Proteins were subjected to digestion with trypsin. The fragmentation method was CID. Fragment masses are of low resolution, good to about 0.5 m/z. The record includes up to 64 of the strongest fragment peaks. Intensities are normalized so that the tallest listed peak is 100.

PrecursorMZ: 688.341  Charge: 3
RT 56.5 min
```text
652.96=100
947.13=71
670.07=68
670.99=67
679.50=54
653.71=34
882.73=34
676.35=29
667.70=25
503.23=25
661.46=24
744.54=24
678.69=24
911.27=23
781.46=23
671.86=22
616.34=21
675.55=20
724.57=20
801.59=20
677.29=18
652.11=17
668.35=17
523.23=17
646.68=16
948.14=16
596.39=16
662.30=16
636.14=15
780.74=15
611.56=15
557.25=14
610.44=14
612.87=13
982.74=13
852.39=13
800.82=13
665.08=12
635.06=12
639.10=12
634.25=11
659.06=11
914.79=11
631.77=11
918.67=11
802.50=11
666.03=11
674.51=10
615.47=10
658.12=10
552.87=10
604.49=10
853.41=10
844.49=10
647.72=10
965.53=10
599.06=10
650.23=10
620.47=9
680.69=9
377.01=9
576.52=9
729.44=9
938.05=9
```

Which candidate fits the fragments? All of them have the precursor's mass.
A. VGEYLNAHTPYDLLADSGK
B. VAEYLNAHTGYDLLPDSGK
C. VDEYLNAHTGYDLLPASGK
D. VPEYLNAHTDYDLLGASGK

B
How many b and y ions match? 4 for A, 15 for B, 5 for C and 4 for D.

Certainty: confident
Fragment assignments:
- y(5), 503.23
- b(11)(2+), 610.44
- y(6), 616.34
- y(12)(2+), 652.11
- b(13)(2+), 724.57
- y(7), 729.44
- y(14)(2+), 744.54
- y(15)(2+), 800.82
- y(8), 844.49
- y(16)(2+), 882.73
- y(17)(2+), 947.13
- y(18)(2+), 982.74